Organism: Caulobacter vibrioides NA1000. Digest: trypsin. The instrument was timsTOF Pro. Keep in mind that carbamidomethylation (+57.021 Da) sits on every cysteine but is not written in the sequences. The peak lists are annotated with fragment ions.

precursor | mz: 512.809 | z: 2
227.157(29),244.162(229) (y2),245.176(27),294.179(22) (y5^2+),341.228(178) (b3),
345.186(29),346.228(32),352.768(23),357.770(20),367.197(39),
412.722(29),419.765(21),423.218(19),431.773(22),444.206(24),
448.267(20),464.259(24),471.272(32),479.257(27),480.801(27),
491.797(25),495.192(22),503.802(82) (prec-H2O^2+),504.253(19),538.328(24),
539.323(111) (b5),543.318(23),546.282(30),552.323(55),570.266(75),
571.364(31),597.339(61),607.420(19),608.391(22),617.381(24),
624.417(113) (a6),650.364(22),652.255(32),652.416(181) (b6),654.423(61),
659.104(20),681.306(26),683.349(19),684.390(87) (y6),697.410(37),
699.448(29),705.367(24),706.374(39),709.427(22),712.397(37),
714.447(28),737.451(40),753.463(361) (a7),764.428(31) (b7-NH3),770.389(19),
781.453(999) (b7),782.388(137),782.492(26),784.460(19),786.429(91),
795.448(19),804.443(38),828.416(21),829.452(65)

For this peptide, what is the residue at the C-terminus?
Lysine, i.e. K.

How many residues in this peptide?
9 amino acid residues.

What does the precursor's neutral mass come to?
Using (m/z − 1.00728) × 2, the mass is 1023.603 Da.

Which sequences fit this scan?
ALRPTLEPK
Confidence: 95%
Next best: n/a

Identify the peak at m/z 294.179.
m/z 294.179 = y5^2+; the last 5 residues (TLEPK), charge 2+.

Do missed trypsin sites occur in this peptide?
No, none.

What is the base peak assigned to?
m/z 781.453 is b7: the first 7 residues (ALRPTLE), charge 1+.

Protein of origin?
Cysteine--tRNA ligase (cysS, B8GZS3), residues 108 to 116.